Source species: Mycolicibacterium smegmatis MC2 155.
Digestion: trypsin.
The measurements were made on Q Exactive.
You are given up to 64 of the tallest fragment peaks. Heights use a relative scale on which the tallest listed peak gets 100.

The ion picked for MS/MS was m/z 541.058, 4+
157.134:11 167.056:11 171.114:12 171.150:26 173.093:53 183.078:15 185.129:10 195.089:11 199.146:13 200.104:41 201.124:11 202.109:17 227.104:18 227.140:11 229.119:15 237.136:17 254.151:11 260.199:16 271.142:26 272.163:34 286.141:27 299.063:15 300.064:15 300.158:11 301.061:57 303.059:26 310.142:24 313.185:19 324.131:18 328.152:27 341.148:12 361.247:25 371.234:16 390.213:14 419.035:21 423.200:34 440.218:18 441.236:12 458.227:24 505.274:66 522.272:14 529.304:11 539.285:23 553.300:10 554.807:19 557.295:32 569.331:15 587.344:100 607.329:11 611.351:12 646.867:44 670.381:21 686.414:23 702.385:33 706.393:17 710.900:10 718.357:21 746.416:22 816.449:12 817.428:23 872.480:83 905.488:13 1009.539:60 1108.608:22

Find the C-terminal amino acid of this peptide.
Lysine (K).

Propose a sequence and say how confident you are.
TAVVEGLAQAIVHGEVPETLK
Certainty: 99%

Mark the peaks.
260.199 -> y2 | 361.247 -> y3 | 587.344 -> y5 | 686.414 -> y6 | 872.480 -> y8 | 1009.539 -> y9 | 505.274 -> y9^2 | 1108.608 -> y10 | 554.807 -> y10^2 | 611.351 -> y11^2 | 646.867 -> y12^2 | 710.900 -> y13^2 | 746.416 -> y14^2 | 173.093 -> b2 | 272.163 -> b3 | 371.234 -> b4 | 557.295 -> b6 | 670.381 -> b7 | 237.136 -> y4-17^2 | 569.331 -> y5-18 | 702.385 -> y13-17^2 | 254.151 -> b3-18 | 539.285 -> b6-18 | 529.304 -> a6 | 157.134 -> LA-28 internal | 171.114 -> AV internal | 171.150 -> VV-28 internal | 185.129 -> LA internal | 195.089 -> HG internal | 199.146 -> VV internal | 200.104 -> AQ internal | 201.124 -> VE-28 internal | 227.104 -> PE internal | 229.119 -> VE internal | 271.142 -> AQA internal | 286.141 -> VEG internal | 300.158 -> EGL internal | 310.142 -> PET-18 internal | 324.131 -> HGE internal | 328.152 -> PET internal | 423.200 -> VHGE internal | 441.236 -> PETL internal

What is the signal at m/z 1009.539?
The m/z 1009.539 peak is y9, meaning the last 9 residues (HGEVPETLK), charge 1+.